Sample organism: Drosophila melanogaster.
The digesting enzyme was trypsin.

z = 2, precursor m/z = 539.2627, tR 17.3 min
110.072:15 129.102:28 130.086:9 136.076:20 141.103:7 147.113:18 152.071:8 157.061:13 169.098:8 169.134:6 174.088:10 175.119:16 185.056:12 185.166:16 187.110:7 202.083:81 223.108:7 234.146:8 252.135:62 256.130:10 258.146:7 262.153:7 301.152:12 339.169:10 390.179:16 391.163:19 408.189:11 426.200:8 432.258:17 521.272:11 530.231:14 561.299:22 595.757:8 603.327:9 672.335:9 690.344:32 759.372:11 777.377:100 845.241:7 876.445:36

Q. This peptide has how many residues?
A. Number of residues: 10.

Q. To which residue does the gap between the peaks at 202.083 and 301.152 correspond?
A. The two peaks differ by 99.069; this matches valine (V), residue mass 99.068.

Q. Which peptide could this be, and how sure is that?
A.
#1 SNVSEEGISR - confident

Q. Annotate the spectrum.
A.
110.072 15 ?
129.102 28 ?
130.086 9 ?
136.076 20 ?
141.103 7 ?
147.113 18 ?
152.071 8 ?
157.061 13 ?
169.098 8 internal VS-H2O
169.134 6 ?
174.088 10 a2
175.119 16 y1
185.056 12 b2-NH3
185.166 16 ?
187.110 7 internal VS
202.083 81 b2
223.108 7 ?
234.146 8 ?
252.135 62 ?
256.130 10 ?
258.146 7 internal GIS
262.153 7 y2
301.152 12 b3
339.169 10 ?
390.179 16 ?
391.163 19 ?
408.189 11 ?
426.200 8 ?
432.258 17 y4
521.272 11 ?
530.231 14 ?
561.299 22 y5
595.757 8 ?
603.327 9 ?
672.335 9 y6-H2O
690.344 32 y6
759.372 11 y7-H2O
777.377 100 y7
845.241 7 ?
876.445 36 y8

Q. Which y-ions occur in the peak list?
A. y1, y2, y4, y5, y6, y7 and y8.

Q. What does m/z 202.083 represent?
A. The m/z 202.083 peak is b2, meaning the first 2 residues (SN), charge 1+.

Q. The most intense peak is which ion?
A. The m/z 777.377 peak is y7, meaning the last 7 residues (SEEGISR), charge 1+.

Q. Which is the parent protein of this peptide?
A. CG9273-PA (CG9273, C0MJ04), residues 196 to 205; number of other genes with the same peptide: 1.